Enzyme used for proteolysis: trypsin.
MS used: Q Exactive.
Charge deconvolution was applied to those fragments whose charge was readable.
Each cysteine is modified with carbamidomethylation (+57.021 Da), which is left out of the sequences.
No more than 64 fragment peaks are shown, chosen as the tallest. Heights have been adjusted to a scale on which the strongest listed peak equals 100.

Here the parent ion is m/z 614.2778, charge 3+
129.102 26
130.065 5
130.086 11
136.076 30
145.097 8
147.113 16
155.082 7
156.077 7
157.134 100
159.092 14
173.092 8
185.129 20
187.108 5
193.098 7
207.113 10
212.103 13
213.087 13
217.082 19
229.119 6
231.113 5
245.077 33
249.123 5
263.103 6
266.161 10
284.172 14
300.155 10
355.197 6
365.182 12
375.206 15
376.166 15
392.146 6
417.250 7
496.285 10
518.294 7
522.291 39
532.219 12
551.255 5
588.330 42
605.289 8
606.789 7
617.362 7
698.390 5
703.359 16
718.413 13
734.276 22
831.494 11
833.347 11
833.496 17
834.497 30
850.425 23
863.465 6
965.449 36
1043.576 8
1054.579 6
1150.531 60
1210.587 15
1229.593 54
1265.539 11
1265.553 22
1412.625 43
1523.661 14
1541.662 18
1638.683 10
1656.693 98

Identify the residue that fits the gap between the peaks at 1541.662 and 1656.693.
The spacing comes out at 115.031. That corresponds to aspartate (D), residue mass 115.027.

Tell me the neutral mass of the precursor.
1839.812 Da, from (m/z − 1.00728) × 3.

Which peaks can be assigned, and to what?
147.113: y1, 375.206: y3, 266.161: y4 2+, 588.330: y5, 703.359: y6, 850.425: y7, 965.449: y8, 1150.531: y10, 1265.553: y11, 1412.625: y12, 1541.662: y13, 1656.693: y14, 185.129: b2, 300.155: b3, 129.102: y1-H2O, 130.086: y1-NH3, 1523.661: y13-H2O, 1638.683: y14-H2O, 157.134: a2, 217.082: int(DE-CO), 229.119: int(ID), 245.077: int(DE), 263.103: int(FD), 392.146: int(DEF)

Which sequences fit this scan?
AIDEFDGQDFDGRPMK (99%)

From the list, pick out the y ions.
y1, y3, y4, y5, y6, y7, y8, y10, y11, y12, y13 and y14.

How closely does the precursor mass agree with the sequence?
Calc. m/z 614.2772, error +1.0 ppm.